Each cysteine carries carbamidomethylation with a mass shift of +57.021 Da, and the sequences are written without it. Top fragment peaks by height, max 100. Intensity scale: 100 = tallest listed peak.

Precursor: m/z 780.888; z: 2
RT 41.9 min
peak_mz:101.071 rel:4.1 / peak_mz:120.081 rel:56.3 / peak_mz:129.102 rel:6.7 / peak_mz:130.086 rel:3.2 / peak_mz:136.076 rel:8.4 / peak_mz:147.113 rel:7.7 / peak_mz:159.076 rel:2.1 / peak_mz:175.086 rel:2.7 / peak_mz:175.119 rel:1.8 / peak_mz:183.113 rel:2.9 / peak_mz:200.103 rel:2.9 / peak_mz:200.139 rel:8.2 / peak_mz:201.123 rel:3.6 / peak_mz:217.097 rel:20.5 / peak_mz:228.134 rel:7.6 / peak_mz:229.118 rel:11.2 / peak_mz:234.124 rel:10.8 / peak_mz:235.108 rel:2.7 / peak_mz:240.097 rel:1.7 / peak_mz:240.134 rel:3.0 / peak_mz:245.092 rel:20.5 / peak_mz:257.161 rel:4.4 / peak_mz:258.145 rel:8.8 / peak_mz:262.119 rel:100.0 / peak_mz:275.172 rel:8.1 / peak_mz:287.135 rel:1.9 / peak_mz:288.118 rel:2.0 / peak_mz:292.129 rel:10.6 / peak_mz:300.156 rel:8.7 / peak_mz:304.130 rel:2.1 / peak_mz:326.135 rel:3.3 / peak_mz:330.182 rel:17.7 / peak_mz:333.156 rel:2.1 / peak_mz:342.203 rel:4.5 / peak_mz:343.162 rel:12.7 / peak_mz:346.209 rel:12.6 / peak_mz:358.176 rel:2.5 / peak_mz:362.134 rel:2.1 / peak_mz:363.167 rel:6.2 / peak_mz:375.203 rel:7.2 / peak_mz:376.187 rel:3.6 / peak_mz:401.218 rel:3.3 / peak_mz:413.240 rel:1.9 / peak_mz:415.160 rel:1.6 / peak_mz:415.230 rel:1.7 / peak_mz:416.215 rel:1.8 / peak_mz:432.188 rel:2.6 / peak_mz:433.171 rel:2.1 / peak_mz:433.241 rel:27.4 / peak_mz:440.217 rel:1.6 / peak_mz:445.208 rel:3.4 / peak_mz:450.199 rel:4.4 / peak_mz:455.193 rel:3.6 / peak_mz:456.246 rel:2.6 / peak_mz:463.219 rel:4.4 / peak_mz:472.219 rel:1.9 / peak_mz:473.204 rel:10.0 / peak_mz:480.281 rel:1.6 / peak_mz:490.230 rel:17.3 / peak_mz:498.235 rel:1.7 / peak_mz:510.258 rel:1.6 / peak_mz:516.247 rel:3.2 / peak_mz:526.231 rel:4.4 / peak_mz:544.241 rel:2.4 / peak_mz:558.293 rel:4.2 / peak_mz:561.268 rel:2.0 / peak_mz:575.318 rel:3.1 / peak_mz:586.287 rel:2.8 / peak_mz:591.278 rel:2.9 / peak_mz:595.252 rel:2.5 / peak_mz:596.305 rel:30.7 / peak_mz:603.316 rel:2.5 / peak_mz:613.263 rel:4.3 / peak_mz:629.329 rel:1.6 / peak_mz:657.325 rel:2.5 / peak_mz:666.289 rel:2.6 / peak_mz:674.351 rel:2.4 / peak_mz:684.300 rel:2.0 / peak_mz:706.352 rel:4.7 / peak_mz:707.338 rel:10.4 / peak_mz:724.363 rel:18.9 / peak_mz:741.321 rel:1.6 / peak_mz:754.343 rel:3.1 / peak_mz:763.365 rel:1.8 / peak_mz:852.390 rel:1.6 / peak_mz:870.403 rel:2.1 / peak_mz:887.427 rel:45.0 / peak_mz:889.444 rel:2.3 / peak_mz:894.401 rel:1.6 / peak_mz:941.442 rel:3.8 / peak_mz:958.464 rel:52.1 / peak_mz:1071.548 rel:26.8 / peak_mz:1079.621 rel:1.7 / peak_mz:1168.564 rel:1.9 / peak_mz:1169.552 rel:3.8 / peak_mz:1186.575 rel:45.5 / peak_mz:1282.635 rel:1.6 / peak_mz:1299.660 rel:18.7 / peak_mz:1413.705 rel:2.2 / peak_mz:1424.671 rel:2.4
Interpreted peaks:
262.119  b_2
120.081  imm(F)
958.464  y_8
1186.575  y_10
887.427  y_7
596.305  y_5
433.241  y_4
1071.548  y_9
245.092  b_2-NH3
724.363  y_6
1299.660  y_11
490.230  b_4
343.162  internal NID
346.209  y_3
229.118  internal ID
234.124  a_2
292.129  internal YQ
707.338  y_6-NH3
473.204  b_4-NH3
258.145  y_2-NH3
300.156  internal DLA
136.076  imm(Y)
200.139  internal NI-CO
275.172  y_2
147.113  y_1
228.134  internal NI
375.203  b_3
129.102  y_1-H2O
363.167  internal AYQ
706.352  y_6-H2O
342.203  internal IDL
257.161  y_2-H2O
450.199  internal QYSA
526.231  internal AYQY
463.219  internal DLAY
101.071  imm(Q)
941.442  y_8-NH3
1169.552  y_10-NH3
455.193  internal YQY
201.123  internal ID-CO
130.086  y_1-NH3
575.318  a_5
200.103  internal AQ
586.287  b_5-NH3
235.108  internal AY
456.246  internal NIDL
657.325  b_6-NH3
358.176  b_3-NH3
603.316  b_5
674.351  b_6
1413.705  y_12
870.403  y_7-NH3
159.076  internal SA
287.135  internal SAQ
472.219  b_4-H2O
413.240  internal IDLA
1168.564  y_10-H2O
416.215  y_4-NH3
415.230  y_4-H2O
1282.635  y_11-NH3
Peptide call: FNIDLAYQYSAQK
Reliability: 99%
Mods: none | Chemical formula: C72H105N17O22 | Calculated mass: 1559.7620 Da | Intensity explained: 85% | Cleavages seen: 12 of 12 | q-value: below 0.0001 | Measured neutral mass: 1559.761 Da | Order not fixed by the main ion series: none

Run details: Sample organism: Prevotella intermedia ATCC 25611 = DSM 20706. Recorded for this sample: strain: ATCC 25611. The proteins underwent trypsin digestion. These spectra were measured on Orbitrap Fusion Lumos.